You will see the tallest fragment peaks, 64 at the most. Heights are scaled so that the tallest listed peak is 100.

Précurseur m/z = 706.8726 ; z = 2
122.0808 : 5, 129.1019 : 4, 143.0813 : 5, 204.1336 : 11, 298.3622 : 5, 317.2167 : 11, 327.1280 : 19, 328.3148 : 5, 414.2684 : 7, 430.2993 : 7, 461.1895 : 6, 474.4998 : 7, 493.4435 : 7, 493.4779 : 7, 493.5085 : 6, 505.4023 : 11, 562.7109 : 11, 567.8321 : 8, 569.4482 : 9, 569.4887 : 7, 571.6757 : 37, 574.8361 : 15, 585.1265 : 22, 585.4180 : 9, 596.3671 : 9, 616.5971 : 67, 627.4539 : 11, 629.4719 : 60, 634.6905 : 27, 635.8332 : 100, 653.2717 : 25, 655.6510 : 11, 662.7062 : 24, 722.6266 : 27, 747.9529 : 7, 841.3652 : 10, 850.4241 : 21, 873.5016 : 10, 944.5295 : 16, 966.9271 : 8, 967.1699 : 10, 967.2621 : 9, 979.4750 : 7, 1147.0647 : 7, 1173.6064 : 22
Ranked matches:
1. AAPGGDASQIDILGK	confident
Mods: none
Precursor error: -0.0 ppm
Share of listed intensity explained: 28%
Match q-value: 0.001
Organism: Spironucleus salmonicida
Observed mass: 1411.731 Da
Residues whose order the peaks leave open: G4-D6, S8-D11, G14-K15
Annotated peaks:
y13++ 635.8332
y12+ 1173.6064
internal-PGGD 327.1280
y9+ 944.5295
y2+ 204.1336
y3+ 317.2167
y8+ 873.5016
y4+ 430.2993
b2+ 143.0813
y1-H2O+ 129.1019

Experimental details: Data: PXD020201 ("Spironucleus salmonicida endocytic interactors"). Organism of origin: Spironucleus salmonicida. Sample details: extract: native anti-HA co-immunoprecipitation eluate. Protease: trypsin. Instrument used: Orbitrap Fusion Lumos.